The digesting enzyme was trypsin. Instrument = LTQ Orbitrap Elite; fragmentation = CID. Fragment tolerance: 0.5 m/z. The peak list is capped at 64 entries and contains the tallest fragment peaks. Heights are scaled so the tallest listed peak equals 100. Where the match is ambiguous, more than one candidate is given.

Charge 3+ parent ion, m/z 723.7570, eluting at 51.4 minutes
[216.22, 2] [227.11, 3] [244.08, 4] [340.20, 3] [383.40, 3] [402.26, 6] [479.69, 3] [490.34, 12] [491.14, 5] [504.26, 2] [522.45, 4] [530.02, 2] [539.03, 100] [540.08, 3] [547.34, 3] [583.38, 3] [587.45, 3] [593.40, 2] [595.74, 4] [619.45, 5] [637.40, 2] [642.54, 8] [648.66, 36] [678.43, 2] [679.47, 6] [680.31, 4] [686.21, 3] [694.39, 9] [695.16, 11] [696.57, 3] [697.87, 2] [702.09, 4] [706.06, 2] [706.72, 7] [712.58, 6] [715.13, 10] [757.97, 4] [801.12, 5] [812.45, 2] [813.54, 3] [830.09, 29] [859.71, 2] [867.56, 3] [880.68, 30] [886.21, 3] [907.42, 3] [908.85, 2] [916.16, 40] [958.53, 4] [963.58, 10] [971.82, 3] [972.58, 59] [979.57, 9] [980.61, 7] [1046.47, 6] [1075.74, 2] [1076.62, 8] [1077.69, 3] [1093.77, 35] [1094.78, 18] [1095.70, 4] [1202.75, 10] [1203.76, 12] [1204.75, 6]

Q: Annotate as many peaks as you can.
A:
mz,ion
583.38,y5
979.57,y9
490.34,y9++
1076.62,y10
539.03,y10++
679.47,y13++
801.12,y15++
648.66,y19+++
227.11,b2
340.20,b3
812.45,b8
1093.77,b11
694.39,y6-H2O
642.54,y19-H2O+++
1077.69,y10 M+1
1094.78,b11 M+1

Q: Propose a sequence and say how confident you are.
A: {"IIIATGSRPALPPGIETVAHR": 0.99}

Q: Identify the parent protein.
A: Dihydrolipoyl dehydrogenase (BAE27_09100, A0A1E7YM57), residues 148 to 168.

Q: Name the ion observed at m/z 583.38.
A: Ion y5 is the peak at m/z 583.38: the last 5 residues (TVAHR), charge 1+.